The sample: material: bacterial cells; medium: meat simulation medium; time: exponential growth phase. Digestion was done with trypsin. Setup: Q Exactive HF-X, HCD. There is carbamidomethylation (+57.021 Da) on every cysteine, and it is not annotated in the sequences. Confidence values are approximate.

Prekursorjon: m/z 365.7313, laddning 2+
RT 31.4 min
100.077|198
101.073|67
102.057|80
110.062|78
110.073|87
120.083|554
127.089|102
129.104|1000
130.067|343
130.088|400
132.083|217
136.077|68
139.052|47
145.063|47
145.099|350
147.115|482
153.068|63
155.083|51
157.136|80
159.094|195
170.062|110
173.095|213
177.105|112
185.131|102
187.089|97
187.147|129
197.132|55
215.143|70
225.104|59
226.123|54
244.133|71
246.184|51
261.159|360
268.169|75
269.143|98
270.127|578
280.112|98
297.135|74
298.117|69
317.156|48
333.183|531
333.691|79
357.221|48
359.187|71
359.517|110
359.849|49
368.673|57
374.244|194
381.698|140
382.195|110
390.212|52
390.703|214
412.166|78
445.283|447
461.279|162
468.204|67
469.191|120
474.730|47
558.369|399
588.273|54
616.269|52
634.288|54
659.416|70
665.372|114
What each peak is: 147.115 [y1 +K], 261.159 [y2 +N], 374.244 [y3 +I], 445.283 [y4 +A], 558.369 [y5 +L], 659.416 [y6 +T], 173.095 [b2 +AT], 357.221 [b4 +LA], 129.104 [y1-H2O], 130.088 [y1-NH3], 244.133 [y2-NH3], 155.083 [b2-H2O], 268.169 [b3-H2O], 145.099 [a2]
Proposed sequence: ATLAINK [secure]
Modified residues: none
Molecular formula: C32H59N9O10
Calculated mass: 729.4385 Da
Intensity explained: 40%
Bonds covered: 6 of 6
Organism: Carnobacterium maltaromaticum
Measured neutral mass: 729.448 Da
Stretches of unproven order: none